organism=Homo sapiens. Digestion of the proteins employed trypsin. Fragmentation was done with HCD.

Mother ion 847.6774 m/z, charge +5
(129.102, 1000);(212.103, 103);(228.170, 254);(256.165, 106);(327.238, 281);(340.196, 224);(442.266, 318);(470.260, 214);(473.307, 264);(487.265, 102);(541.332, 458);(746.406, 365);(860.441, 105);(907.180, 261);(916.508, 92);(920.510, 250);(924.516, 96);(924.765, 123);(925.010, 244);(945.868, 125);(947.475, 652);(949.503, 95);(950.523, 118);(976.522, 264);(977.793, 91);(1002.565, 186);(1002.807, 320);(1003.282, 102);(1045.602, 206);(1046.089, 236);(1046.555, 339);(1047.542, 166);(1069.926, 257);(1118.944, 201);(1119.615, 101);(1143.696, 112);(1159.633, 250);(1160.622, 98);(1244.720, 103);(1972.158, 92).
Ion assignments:
- y1-H2O, 129.102
- internal-PN, 212.103
- b2, 228.170
- b3, 327.238
- internal-PNK, 340.196
- b4, 442.266
- y4, 473.307
- internal-PNKF, 487.265
- b5, 541.332
- y7, 746.406
- y8, 860.441
- y9, 947.475
- y19^2, 1045.602
- y10, 1046.555
- y30^3, 1069.926
- y31^3, 1118.944
- y11, 1159.633
- y23^2, 1244.720
Possible peptides:
1. VKVDVPNKFGFTALMVAAQKGYTRLVKILVSNGTDVNLK, probability 0.90
Modifications: none
Elemental formula: C193H321N51O53S
Calculated mass: 4233.3712 Da
Intensity explained: 61%
Cleavages seen: 14 of 38
Protein's organism: Homo sapiens
Observed mass: 4233.351 Da
Stretches of unproven order: V1-K2, P6-K8, G10-V16, A17-K20, G21-I28, G33-D35, V36-K39